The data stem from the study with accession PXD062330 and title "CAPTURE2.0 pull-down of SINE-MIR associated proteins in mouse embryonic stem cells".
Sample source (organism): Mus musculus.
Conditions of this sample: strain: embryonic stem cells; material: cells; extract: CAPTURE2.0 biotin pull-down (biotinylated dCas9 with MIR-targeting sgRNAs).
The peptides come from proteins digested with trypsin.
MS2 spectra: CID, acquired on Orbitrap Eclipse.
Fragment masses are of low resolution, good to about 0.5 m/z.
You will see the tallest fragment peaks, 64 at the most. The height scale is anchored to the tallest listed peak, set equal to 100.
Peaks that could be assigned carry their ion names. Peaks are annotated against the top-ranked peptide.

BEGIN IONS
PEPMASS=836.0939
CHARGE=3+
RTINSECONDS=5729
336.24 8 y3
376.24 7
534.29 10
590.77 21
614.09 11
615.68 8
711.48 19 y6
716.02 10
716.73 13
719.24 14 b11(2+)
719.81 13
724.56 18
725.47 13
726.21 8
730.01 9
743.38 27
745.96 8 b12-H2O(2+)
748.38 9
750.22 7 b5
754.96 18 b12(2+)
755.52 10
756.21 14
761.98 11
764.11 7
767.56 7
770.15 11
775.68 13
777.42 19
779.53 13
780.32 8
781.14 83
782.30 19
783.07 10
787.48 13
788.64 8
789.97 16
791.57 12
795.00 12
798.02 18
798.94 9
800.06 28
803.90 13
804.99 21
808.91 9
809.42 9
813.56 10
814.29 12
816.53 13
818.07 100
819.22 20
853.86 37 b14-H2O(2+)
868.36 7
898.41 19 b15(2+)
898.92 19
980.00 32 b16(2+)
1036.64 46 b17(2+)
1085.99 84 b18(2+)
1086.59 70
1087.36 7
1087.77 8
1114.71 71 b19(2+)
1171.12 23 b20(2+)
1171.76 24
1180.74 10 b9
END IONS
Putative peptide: (+229.16)-FQSSAVM(+15.99)ALQEASEAYLVGLF 0.90
Chemical formula: C111[13C]4H177N24[15N]O35S
Mass error: -2.6 ppm
Explained intensity: 32%
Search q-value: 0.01
Observed mass: 2505.260 Da